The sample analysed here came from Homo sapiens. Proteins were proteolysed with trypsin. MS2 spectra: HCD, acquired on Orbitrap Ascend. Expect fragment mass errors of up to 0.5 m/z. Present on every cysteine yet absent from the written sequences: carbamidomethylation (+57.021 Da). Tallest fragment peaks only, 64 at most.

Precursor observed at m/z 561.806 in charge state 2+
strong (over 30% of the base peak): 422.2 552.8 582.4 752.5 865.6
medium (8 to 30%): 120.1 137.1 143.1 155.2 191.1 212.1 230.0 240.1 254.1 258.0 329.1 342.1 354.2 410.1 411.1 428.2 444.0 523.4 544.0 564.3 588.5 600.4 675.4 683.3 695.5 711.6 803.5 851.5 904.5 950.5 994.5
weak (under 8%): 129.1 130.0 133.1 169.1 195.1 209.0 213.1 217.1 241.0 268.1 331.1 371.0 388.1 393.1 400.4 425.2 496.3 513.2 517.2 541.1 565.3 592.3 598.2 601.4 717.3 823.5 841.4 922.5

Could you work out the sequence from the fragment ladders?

For precursor m/z 561.806 and charge 2+: neutral mass 1121.597 Da.

y-ion series, C-terminus onward, starting at 19.018 (water plus a proton):
y? 155.2: +136.2 = a gap of unknown composition
y? 254.1: +98.9 = V
y? 422.2: +168.1 = tentatively A + P, order unknown
y? 582.4: +160.2 = C(+57.02)
y? 695.5: +113.1 = L/I
y? 752.5: +57.0 = G
y? 865.6: +113.1 = L/I
y? 994.5: +128.9 = E
Step from the last y ion to MH+: 128.1 = K/Q

In the b series, reading runs from the N-terminus and begins at a proton (1.007):
b2 258.0: +257.0 = tentatively A + W, or C(+57.02) + P, or E + K/Q, or R + T, order unknown
b4 428.2: +170.2 = tentatively A + V, or G + L/I, order unknown

So far the sequence reads (K/Q)ELGLC[168.1]V[136.2], with masses in place of the unread parts. L is written for L/I.

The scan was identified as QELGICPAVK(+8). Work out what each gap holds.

168.1: PA, 168.090 by calculation
136.2: K(+8), 136.109 by calculation
Total: 1121.599 Da calculated, 1121.597 Da from the precursor.

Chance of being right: 0.99
Assigned peaks: y1-H2O = 137.1; y1 = 155.2; a2 = 230.0; b2-H2O = 240.1; y2 = 254.1; b2 = 258.0; b3-NH3 = 354.2; a4 = 400.4; b4-H2O = 410.1; y4 = 422.2; b4 = 428.2; b5-H2O = 523.4; precursor-H2O++ = 552.8; y5-H2O = 564.3; y5 = 582.4; b6-H2O = 683.3; y6 = 695.5; y7 = 752.5; a8 = 841.4; b8-H2O = 851.5; y8 = 865.6; b9-H2O = 950.5; y9 = 994.5